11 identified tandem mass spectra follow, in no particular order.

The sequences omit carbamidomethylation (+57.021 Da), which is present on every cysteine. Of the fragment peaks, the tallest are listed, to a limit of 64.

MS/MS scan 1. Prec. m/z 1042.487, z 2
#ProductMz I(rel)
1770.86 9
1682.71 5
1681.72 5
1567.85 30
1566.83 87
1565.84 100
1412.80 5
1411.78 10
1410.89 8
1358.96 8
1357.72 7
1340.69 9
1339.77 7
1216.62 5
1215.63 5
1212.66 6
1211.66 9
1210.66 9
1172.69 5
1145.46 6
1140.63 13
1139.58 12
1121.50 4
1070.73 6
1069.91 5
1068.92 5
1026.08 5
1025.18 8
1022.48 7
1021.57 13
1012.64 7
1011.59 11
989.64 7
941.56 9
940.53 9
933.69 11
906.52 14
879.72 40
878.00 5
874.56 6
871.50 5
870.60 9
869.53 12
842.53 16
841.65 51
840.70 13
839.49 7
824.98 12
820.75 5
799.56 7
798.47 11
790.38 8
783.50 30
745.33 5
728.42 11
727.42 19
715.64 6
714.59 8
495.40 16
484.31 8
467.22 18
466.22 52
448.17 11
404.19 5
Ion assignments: 484.31 -> y5-NH3; 727.42 -> y7 or b7-H2O; 745.33 -> b7; 783.50 -> b17-H2O^2; 798.47 -> y8; 799.56 -> y8 13C; 820.75 -> y18^2; 869.53 -> y9; 874.56 -> b8; 940.53 -> y10; 1011.59 -> y11; 1012.64 -> y11 13C; 1121.50 -> y13-H2O; 1139.58 -> y13; 1210.66 -> y14; 1215.63 -> b13; 1340.69 -> b15-NH3; 1357.72 -> b15; 1410.89 -> y16; 1565.84 -> b17-H2O; 1566.83 -> b17-H2O 13C
Peptide: (ac)-SGEETKAEAGAAAAAPEADAPK
Est. probability: 90%
Calculated monoisotopic mass: 2082.9706 Da
Matched intensity: 42%
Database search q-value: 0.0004
Taxon: Chlamydomonas reinhardtii

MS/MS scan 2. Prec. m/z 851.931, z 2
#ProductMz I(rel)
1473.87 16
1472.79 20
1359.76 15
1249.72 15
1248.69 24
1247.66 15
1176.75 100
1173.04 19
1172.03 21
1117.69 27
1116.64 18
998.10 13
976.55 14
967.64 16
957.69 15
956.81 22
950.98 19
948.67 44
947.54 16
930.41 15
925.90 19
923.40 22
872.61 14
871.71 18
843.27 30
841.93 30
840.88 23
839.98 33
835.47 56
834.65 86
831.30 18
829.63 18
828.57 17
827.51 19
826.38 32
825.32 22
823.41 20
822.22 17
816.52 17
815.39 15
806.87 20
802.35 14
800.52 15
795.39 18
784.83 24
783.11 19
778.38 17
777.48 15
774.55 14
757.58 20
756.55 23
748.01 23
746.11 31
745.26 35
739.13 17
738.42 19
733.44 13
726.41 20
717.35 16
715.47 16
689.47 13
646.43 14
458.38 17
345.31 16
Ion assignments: 345.31 -> y3; 458.38 -> y4; 756.55 -> y7; 795.39 -> y15^2; 843.27 -> precursor-H2O^2; 947.54 -> b9; 1116.64 -> y10; 1247.66 -> y11
Peptide: LDVGAMCEAGQLLLGR
Est. probability: 90%
Calculated monoisotopic mass: 1701.8542 Da
Matched intensity: 11%
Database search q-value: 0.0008
Taxon: Chlamydomonas reinhardtii

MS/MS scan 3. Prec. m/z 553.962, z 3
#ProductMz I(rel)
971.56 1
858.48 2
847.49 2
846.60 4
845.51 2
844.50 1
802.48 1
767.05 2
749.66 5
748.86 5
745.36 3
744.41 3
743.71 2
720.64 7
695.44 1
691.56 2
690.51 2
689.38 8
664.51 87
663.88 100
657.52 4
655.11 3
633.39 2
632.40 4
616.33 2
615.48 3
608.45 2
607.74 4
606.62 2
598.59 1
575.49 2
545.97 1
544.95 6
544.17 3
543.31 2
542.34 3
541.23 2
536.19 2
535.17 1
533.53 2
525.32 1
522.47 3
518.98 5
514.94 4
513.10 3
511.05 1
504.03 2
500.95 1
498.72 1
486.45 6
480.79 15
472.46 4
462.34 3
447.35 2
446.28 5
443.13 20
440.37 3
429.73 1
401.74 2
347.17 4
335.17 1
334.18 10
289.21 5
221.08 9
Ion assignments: 221.08 -> b2; 334.18 -> b3; 347.17 -> y3; 401.74 -> y8^2; 443.13 -> y13^3; 446.28 -> y4; 447.35 -> y4 13C; 480.79 -> y14^3; 486.45 -> b9^2; 514.94 -> b10^2; 607.74 -> b12^2; 615.48 -> y12^2; 632.40 -> y6; 633.39 -> y6 13C; 657.52 -> b13^2; 663.88 -> y13^2; 689.38 -> y7; 690.51 -> y7 13C; 720.64 -> y14^2; 748.86 -> y15^2; 802.48 -> y8; 858.48 -> b8; 971.56 -> b9
Peptide: YGLPGRVDIGGEVTAR
Est. probability: 99%
Calculated monoisotopic mass: 1658.8740 Da
Matched intensity: 54%
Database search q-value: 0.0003
Taxon: Chlamydomonas reinhardtii

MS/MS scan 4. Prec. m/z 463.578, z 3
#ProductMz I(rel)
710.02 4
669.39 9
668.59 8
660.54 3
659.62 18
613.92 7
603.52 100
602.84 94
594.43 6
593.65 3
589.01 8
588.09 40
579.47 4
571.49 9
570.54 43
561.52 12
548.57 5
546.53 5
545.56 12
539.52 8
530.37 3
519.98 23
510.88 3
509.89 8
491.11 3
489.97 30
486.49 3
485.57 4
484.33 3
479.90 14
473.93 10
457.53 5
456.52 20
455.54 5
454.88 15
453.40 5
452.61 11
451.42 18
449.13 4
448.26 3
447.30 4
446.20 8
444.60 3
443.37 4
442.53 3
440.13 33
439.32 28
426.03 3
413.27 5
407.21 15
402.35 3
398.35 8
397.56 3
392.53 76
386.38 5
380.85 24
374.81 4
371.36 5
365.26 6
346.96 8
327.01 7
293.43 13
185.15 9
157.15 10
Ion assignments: 157.15 -> a2; 185.15 -> b2; 440.13 -> y12^3; 484.33 -> y4; 545.56 -> y10^2; 602.84 -> y11^2; 659.62 -> y12^2; 669.39 -> y6
Peptide: ALDAHVIGQEHAK
Est. probability: 95%
Calculated monoisotopic mass: 1387.7208 Da
Matched intensity: 21%
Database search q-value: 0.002
Taxon: Chlamydomonas reinhardtii

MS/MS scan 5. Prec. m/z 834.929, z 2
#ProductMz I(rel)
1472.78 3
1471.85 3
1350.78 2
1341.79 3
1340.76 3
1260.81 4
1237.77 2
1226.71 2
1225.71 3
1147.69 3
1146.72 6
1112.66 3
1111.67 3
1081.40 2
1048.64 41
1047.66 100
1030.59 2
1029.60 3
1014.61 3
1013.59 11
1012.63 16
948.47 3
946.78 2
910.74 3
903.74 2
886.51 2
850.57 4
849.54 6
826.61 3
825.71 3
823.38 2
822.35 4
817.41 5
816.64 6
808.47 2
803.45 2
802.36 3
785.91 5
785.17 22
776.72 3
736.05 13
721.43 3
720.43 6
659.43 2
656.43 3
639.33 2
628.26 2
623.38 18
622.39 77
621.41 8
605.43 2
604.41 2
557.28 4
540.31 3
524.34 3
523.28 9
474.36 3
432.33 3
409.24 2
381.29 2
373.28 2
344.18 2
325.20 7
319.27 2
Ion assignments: 319.27 -> y3; 381.29 -> a4; 409.24 -> b4; 432.33 -> y4; 523.28 -> b5; 604.41 -> b6-H2O; 605.43 -> b6-NH3; 622.39 -> b6; 623.38 -> b6 13C; 659.43 -> y6; 736.05 -> y13^2; 1029.60 -> y9-H2O; 1047.66 -> y9; 1048.64 -> y9 13C; 1146.72 -> y10; 1147.69 -> y10 13C; 1237.77 -> b11; 1260.81 -> y11; 1350.78 -> b12
Peptide: (pyro)-QSPINVPQYQVLDGK
Est. probability: 99%
Calculated monoisotopic mass: 1667.8519 Da
Matched intensity: 61%
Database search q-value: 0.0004
Taxon: Chlamydomonas reinhardtii

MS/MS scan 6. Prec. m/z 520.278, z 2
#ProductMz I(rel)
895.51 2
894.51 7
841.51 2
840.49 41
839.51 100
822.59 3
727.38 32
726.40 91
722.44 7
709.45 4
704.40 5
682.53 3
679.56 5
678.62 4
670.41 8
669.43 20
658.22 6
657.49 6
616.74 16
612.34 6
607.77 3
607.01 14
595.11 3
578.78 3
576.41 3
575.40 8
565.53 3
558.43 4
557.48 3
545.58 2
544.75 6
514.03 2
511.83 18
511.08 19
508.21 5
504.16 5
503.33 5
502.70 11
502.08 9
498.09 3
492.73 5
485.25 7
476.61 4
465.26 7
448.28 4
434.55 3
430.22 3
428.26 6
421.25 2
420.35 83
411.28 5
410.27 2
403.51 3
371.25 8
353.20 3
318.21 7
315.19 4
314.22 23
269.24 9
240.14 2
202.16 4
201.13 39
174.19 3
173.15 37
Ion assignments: 173.15 -> a2; 201.13 -> b2; 314.22 -> b3; 318.21 -> y3; 353.20 -> b4-H2O; 371.25 -> b4; 410.27 -> b5-H2O; 420.35 -> y8^2; 428.26 -> b5; 448.28 -> y4-NH3; 465.26 -> y4; 511.08 -> precursor-H2O^2; 575.40 -> b6; 576.41 -> b6 13C; 612.34 -> y5; 669.43 -> y6; 670.41 -> y6 13C; 704.40 -> b7-H2O; 709.45 -> y7-NH3; 722.44 -> b7; 726.40 -> y7; 727.38 -> y7 13C; 839.51 -> y8; 840.49 -> y8 13C
Peptide: SLLGGFFGNK
Est. probability: 99%
Calculated monoisotopic mass: 1038.5498 Da
Matched intensity: 73%
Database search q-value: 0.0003
Taxon: Chlamydomonas reinhardtii

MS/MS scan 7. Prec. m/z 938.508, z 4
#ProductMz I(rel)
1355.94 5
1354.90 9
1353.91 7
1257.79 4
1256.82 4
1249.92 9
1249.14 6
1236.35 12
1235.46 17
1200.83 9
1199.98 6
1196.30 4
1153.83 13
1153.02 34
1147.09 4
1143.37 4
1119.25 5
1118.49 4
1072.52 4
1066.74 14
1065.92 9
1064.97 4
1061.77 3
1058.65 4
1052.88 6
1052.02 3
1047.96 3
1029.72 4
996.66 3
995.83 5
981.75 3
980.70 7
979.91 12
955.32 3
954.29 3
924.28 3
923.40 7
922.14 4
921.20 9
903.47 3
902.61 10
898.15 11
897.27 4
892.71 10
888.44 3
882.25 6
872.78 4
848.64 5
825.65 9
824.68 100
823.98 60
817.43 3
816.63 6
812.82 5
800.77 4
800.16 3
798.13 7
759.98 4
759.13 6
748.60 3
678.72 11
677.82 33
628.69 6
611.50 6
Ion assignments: 611.50 -> y5; 677.82 -> y12^2; 748.60 -> y6; 979.91 -> y17^2; 1256.82 -> y11; 1257.79 -> y11 13C; 1353.91 -> y12
Peptide: APQPEAQYRVDPDGVAVITLNYPPLNALHPLLLR
Est. probability: 90%
Calculated monoisotopic mass: 3750.0257 Da
Matched intensity: 12%
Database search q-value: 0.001
Taxon: Chlamydomonas reinhardtii

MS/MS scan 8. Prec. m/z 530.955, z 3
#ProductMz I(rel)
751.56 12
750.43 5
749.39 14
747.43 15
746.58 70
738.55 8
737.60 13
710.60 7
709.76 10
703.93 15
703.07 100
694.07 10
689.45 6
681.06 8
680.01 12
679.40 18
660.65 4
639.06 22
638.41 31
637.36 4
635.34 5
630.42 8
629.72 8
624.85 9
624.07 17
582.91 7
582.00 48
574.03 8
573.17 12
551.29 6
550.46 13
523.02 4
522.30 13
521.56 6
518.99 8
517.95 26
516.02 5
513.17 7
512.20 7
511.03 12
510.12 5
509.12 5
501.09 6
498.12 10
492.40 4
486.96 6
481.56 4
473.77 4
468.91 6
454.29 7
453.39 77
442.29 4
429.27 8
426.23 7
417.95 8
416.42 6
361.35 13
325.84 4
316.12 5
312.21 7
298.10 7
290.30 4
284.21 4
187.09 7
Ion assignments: 187.09 -> b2; 298.10 -> b3-H2O; 316.12 -> b3; 361.35 -> y7^2; 417.95 -> y8^2; 429.27 -> b4; 442.29 -> y4; 453.39 -> y9^2; 498.12 -> y14^3 or b10-H2O^2; 517.95 -> y10^2; 582.00 -> y11^2; 638.41 -> y12^2; 694.07 -> y13-H2O^2; 703.07 -> y13^2; 737.60 -> y14-H2O^2; 746.58 -> y14^2
Peptide: VSELQEALAAHGLPR
Est. probability: 99%
Calculated monoisotopic mass: 1589.8526 Da
Matched intensity: 52%
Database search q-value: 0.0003
Taxon: Chlamydomonas reinhardtii

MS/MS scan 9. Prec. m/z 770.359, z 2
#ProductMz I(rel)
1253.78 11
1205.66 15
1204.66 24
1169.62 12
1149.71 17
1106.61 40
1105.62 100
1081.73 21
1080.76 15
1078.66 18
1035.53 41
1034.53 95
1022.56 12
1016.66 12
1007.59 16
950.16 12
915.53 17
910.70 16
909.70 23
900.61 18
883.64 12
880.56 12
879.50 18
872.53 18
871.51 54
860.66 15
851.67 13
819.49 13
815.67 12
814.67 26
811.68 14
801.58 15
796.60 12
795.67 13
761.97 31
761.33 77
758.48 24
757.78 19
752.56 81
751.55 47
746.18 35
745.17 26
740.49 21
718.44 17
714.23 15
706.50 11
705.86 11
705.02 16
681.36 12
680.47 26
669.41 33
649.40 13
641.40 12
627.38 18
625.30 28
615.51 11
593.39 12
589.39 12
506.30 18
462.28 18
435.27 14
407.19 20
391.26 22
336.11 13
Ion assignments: 336.11 -> b3; 391.26 -> y3; 407.19 -> a4; 435.27 -> b4; 462.28 -> y4; 506.30 -> b5; 625.30 -> y5; 641.40 -> a6; 669.41 -> b6; 761.33 -> precursor-H2O^2; 871.51 -> y7; 872.53 -> y7 13C; 915.53 -> b8; 1034.53 -> y8; 1035.53 -> y8 13C; 1078.66 -> b9; 1105.62 -> y9; 1106.61 -> y9 13C; 1149.71 -> b10; 1204.66 -> y10; 1205.66 -> y10 13C
Peptide: FGMVAYVFYADEK
Est. probability: 99%
Calculated monoisotopic mass: 1538.7116 Da
Matched intensity: 46%
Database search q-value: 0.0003
Taxon: Chlamydomonas reinhardtii

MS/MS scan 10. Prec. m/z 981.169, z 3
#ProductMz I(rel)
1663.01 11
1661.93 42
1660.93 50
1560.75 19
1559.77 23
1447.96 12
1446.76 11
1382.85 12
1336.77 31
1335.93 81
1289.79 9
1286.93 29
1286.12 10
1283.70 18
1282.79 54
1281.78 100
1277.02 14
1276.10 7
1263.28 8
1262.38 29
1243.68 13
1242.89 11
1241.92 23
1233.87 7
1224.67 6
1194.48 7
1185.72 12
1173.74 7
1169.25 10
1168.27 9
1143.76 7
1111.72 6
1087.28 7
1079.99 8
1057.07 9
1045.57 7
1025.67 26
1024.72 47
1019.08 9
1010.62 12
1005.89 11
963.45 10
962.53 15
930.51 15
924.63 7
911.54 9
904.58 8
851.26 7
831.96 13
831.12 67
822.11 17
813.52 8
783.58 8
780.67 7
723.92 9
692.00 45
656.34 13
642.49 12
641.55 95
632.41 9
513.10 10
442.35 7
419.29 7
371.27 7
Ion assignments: 371.27 -> y3; 419.29 -> b4; 442.35 -> y4; 513.10 -> y10^2; 641.55 -> y12^2; 656.34 -> y6; 692.00 -> y13^2; 723.92 -> b14^2; 780.67 -> b15^2; 783.58 -> b8; 822.11 -> b16-H2O^2; 831.12 -> b16^2; 930.51 -> b9; 1024.72 -> y10; 1025.67 -> y10 13C; 1079.99 -> y20^2; 1087.28 -> b21^2; 1143.76 -> b22^2; 1173.74 -> b11; 1194.48 -> b23^2; 1224.67 -> y23-H2O^2; 1233.87 -> y23^2; 1241.92 -> b24-H2O^2; 1243.68 -> b12-NH3; 1262.38 -> y24^2; 1281.78 -> y12; 1282.79 -> y12 13C; 1286.12 -> b25^2; 1335.93 -> b26^2; 1382.85 -> y13; 1446.76 -> b14; 1447.96 -> b14 13C; 1559.77 -> b15; 1560.75 -> b15 13C; 1660.93 -> b16; 1661.93 -> b16 13C
Peptide: TGFLGPPLFNESADITPCPGTLTLAVPR
Est. probability: 90%
Calculated monoisotopic mass: 2940.5055 Da
Matched intensity: 74%
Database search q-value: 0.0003
Taxon: Chlamydomonas reinhardtii

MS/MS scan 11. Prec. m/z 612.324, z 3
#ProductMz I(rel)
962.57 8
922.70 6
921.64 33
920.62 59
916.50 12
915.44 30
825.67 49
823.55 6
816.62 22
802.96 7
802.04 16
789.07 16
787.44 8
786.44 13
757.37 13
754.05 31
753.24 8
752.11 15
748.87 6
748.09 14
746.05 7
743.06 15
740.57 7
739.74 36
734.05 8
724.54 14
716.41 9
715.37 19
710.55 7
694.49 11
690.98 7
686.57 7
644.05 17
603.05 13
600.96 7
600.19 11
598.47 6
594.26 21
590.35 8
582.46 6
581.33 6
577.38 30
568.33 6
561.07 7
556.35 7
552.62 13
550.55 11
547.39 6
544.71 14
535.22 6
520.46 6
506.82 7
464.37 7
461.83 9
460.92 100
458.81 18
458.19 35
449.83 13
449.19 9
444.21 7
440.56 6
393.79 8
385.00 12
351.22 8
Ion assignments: 351.22 -> y3; 393.79 -> b9^2; 449.19 -> b10-H2O^2; 458.19 -> b10^2; 460.92 -> y8^2; 464.37 -> y4; 506.82 -> b11^2; 556.35 -> b12^2; 561.07 -> y10^2; 577.38 -> y5; 686.57 -> b14^2; 715.37 -> b8; 716.41 -> b8 13C; 724.54 -> y6; 734.05 -> b15-H2O^2; 743.06 -> b15^2; 786.44 -> b9; 816.62 -> b16^2; 823.55 -> y7; 915.44 -> b10; 916.50 -> b10 13C; 920.62 -> y8; 921.64 -> y8 13C
Peptide: AGDKTNGAAEPVFLLFGK
Est. probability: 99%
Calculated monoisotopic mass: 1833.9625 Da
Matched intensity: 49%
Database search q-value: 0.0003
Taxon: Chlamydomonas reinhardtii

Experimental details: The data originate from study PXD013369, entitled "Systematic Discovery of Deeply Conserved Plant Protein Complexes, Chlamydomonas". This sample is of Chlamydomonas reinhardtii origin. Conditions of this sample: run type: fraction series; strain: UTEX 2337 (cell wall-less); material: whole cells; extract: nuclear extract (CelLytic PN kit); method: size exclusion fractionation (BioSep-SEC-s4000), Orbitrap Fusion; fraction: 34. Proteolysis was carried out with trypsin. Low-resolution MS/MS; allow 0.5 m/z on fragment masses.